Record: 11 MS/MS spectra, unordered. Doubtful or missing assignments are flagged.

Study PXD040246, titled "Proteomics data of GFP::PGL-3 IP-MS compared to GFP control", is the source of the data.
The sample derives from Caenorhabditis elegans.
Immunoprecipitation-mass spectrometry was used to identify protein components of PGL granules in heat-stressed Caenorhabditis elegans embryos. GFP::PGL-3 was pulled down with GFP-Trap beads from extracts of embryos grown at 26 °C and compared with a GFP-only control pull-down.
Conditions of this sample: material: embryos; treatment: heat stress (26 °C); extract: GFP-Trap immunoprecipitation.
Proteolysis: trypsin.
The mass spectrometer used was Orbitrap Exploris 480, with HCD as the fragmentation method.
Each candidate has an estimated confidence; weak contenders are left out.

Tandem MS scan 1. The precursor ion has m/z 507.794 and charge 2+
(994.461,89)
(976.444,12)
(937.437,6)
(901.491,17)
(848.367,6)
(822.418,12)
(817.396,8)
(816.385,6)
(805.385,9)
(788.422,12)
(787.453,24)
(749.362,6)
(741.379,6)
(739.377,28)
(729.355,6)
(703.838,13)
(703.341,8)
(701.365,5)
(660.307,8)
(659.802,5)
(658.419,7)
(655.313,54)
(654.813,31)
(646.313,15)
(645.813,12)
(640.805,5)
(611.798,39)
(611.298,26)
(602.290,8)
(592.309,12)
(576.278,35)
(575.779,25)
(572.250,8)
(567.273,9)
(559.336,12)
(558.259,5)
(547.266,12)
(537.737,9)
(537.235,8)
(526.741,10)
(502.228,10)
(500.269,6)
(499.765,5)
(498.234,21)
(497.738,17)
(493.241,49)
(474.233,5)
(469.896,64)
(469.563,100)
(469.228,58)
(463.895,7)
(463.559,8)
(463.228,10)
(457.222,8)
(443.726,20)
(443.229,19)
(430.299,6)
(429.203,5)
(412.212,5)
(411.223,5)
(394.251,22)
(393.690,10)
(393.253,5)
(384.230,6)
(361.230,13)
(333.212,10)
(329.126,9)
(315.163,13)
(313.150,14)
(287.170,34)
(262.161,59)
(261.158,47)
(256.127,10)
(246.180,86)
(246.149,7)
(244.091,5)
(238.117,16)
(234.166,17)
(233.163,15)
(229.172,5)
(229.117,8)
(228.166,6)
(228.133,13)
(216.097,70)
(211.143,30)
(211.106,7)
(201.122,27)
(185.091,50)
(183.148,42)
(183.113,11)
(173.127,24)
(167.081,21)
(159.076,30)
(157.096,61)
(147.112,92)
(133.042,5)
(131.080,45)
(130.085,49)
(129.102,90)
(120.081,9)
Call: LNEVEAIVK
Confidence: highly likely, 90%
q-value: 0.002 | Neutral mass: 1013.573 Da | Order taken from the database: A6-I7
Ions assigned: {"y(1)": 147.112, "y(2)": 246.180, "y(4)": 430.299, "y(5)": 559.336, "y(6)": 658.419, "y(7)": 787.453, "y(8)": 901.491, "b(2)": 228.133, "y(1)-H2O": 129.102, "y(1)-NH3": 130.085, "b(2)-NH3": 211.106, "b(5)-H2O": 567.273}

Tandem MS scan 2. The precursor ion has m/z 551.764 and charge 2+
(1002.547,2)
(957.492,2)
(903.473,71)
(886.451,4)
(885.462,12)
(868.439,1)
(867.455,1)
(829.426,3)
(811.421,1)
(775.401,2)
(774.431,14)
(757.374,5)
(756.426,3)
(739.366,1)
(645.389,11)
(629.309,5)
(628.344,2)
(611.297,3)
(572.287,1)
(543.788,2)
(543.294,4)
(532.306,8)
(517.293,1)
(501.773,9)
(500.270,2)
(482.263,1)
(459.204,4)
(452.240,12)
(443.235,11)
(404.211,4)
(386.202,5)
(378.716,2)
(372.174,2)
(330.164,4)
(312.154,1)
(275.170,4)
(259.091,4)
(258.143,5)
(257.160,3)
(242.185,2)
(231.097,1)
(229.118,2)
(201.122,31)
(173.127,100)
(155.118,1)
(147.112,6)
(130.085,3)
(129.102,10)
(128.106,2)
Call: not identified
Neutral mass: 1101.513 Da

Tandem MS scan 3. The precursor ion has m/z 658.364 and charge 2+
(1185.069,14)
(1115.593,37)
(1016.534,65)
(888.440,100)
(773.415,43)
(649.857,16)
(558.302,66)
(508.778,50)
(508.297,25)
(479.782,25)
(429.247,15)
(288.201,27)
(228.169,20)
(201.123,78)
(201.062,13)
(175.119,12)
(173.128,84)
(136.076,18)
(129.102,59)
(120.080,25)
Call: unidentified
Neutral mass: 1314.713 Da

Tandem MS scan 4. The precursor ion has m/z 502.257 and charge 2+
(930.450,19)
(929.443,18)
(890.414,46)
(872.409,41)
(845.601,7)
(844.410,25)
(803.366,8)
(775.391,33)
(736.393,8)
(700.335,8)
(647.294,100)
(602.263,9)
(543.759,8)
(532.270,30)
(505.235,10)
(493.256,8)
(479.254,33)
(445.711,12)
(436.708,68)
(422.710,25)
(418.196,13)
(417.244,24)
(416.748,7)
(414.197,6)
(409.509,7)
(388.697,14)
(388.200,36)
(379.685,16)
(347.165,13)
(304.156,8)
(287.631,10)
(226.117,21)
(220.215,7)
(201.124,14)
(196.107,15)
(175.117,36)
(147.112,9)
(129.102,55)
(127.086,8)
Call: no peptide assigned
Neutral mass: 1002.499 Da

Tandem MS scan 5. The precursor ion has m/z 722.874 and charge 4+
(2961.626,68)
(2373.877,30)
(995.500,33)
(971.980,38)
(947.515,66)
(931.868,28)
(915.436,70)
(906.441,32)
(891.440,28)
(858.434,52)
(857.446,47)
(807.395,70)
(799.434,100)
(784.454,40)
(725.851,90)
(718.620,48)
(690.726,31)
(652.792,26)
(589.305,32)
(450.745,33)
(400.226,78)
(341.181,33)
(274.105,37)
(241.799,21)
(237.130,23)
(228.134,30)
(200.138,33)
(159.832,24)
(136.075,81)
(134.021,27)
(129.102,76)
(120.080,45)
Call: KINILDSYLNTPDKGNSDTPLHFASK
Confidence: about even, 60%
Neutral mass: 2887.467 Da
Ions assigned: {"y(5)": 589.305, "y(7)": 799.434, "y(7)²⁺": 400.226, "y(8)²⁺": 450.745, "y(15)²⁺": 807.395, "b(7)": 784.454, "b(8)": 947.515, "y(1)-H2O": 129.102, "y(17)-NH3²⁺": 906.441, "precursor-NH3⁴⁺": 718.620, "IN-CO internal": 200.138, "IN internal": 228.134, "PDK internal": 341.181, "Imm-F": 120.080, "Imm-Y": 136.075}

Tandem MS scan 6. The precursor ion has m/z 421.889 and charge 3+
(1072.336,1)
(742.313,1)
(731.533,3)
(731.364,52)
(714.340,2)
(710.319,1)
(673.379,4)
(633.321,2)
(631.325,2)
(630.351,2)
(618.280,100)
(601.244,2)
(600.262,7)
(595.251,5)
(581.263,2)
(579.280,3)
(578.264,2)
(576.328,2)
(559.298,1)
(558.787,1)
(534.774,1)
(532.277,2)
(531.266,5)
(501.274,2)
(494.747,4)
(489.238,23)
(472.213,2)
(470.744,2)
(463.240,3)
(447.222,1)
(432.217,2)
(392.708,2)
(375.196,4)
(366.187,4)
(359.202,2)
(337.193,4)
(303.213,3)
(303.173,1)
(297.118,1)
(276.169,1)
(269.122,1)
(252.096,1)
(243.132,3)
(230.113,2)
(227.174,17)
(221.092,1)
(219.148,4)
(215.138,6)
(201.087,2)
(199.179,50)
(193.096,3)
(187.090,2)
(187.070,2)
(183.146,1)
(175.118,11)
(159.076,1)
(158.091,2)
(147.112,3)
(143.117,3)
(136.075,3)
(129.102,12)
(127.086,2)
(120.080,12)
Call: FKDAEPLC(cam)KR
Confidence: highly likely, 90%
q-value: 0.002 | Neutral mass: 1262.645 Da | Order taken from the database: D3-E5
Ions assigned: {"y(1)": 175.118, "y(2)": 303.213, "y(3)": 463.240, "y(4)": 576.328, "y(5)": 673.379, "y(5)²⁺": 337.193, "y(8)²⁺": 494.747, "y(9)²⁺": 558.787, "b(2)": 276.169, "y(1)-NH3": 158.091, "y(4)-NH3": 559.298, "y(6)-H2O²⁺": 392.708, "b(8)-H2O²⁺": 472.213, "Imm-F": 120.080}

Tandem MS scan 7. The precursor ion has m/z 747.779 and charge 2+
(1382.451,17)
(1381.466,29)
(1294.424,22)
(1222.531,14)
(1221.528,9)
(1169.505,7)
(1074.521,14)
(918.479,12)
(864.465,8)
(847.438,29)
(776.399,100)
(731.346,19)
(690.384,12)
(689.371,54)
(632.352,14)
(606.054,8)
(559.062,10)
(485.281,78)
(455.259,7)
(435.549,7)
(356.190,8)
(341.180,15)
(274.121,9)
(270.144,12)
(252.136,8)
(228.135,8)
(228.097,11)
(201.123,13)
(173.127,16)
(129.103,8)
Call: no peptide assigned
Neutral mass: 1493.543 Da

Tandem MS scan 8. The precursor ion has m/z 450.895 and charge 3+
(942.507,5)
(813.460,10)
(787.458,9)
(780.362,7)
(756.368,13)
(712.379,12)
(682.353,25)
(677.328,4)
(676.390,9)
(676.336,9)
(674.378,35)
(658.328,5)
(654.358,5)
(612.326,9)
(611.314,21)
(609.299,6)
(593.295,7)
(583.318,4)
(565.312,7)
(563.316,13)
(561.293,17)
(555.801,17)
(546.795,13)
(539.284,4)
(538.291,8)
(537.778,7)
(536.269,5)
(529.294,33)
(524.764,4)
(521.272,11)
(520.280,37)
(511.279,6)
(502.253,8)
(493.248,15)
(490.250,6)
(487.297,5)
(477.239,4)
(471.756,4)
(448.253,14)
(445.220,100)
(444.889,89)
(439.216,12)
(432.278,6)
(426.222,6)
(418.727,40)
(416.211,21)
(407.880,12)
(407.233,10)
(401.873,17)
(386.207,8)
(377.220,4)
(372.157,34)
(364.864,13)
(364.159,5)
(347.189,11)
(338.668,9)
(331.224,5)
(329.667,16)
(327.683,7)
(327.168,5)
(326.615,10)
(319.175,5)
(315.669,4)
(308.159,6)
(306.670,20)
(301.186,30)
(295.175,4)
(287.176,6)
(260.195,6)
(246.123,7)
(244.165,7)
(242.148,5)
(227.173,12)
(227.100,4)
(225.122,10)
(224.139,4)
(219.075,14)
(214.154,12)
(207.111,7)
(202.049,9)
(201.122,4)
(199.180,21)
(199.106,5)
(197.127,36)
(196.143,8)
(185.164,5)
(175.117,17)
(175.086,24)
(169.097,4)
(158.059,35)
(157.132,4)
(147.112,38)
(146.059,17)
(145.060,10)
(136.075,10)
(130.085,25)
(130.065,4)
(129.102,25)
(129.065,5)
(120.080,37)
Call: no reliable match
Neutral mass: 1349.663 Da

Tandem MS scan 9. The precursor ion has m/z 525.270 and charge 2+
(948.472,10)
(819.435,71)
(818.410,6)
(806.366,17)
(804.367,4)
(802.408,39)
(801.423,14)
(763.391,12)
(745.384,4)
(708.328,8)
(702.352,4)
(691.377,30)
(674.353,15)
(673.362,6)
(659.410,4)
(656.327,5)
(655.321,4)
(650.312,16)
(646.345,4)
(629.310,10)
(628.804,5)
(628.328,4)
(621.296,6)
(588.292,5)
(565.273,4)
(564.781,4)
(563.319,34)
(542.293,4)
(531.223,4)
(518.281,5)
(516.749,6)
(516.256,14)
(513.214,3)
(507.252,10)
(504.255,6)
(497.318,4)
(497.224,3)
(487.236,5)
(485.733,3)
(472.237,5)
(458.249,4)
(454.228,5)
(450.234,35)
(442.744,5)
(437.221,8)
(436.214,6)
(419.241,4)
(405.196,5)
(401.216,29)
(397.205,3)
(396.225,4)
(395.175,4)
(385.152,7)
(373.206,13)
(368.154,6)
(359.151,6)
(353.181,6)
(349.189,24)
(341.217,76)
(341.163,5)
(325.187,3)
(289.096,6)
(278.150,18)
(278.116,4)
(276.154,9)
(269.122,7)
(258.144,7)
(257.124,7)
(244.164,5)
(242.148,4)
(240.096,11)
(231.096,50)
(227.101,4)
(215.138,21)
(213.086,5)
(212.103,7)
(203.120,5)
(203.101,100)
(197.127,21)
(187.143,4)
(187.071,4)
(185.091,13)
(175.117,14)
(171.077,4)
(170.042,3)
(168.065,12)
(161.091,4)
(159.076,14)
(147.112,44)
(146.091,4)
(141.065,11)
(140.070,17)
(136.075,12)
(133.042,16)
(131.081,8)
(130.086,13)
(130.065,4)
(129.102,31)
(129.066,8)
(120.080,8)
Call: GTQIYNPEK
Confidence: highly likely, 85%
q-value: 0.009 | Neutral mass: 1048.525 Da | Order taken from the database: G1-T2, Y5-N6
Ions assigned: {"y(1)": 147.112, "y(2)": 276.154, "y(3)": 373.206, "y(5)": 650.312, "y(6)": 763.391, "b(2)": 159.076, "y(1)-H2O": 129.102, "y(1)-NH3": 130.086, "y(2)-H2O": 258.144, "y(6)-H2O": 745.384, "y(7)-H2O²⁺": 437.221, "b(2)-H2O": 141.065, "b(3)-H2O": 269.122, "a(2)": 131.081, "precursor-H2O²⁺": 516.256, "precursor-NH3²⁺": 516.749, "Imm-Y": 136.075}

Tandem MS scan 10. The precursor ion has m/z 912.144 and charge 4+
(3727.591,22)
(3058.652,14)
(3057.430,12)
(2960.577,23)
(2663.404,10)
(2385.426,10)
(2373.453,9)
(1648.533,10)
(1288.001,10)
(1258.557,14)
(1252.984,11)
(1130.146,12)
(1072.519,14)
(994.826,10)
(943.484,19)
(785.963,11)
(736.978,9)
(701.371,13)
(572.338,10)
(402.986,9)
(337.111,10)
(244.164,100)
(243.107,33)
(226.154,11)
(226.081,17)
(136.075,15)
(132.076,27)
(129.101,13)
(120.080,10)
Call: no reliable match
Neutral mass: 3644.547 Da

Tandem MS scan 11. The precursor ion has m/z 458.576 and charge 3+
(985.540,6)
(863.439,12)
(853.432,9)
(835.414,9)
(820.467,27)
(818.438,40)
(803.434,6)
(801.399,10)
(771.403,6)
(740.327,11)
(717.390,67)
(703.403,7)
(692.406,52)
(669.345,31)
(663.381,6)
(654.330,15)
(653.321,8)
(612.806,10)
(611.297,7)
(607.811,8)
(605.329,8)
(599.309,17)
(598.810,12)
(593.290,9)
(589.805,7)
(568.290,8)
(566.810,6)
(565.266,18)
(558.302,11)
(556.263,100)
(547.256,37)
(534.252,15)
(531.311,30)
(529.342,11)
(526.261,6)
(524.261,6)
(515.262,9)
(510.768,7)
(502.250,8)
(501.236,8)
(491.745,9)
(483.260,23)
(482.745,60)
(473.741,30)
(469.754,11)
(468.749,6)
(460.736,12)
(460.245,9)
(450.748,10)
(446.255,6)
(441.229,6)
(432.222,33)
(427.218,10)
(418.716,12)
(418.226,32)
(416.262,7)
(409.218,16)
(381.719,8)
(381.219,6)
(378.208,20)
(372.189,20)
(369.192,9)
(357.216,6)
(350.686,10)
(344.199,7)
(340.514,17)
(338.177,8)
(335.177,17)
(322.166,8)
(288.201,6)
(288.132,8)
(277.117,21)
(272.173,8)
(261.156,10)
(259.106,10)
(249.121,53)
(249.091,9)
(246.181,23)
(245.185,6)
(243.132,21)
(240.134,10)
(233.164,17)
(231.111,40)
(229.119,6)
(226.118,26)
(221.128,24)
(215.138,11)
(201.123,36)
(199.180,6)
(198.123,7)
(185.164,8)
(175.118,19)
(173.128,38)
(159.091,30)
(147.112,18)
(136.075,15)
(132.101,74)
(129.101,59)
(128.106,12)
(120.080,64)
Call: EFLEKPHTM(ox)LL
Confidence: more likely than not, 65%
Neutral mass: 1372.706 Da
Ions assigned: {"y(1)": 132.101, "y(2)": 245.185, "b(2)": 277.117, "b(7)²⁺": 441.229, "b(8)²⁺": 491.745, "b(9)²⁺": 565.266, "y(6)-CH4SO": 663.381, "b(2)-H2O": 259.106, "b(3)-H2O": 372.189, "b(4)-H2O": 501.236, "b(7)-H2O": 863.439, "b(7)-H2O²⁺": 432.222, "b(8)-H2O²⁺": 482.745, "b(9)-H2O²⁺": 556.263, "b(10)-H2O²⁺": 612.806, "a(2)": 249.121, "Imm-F": 120.080}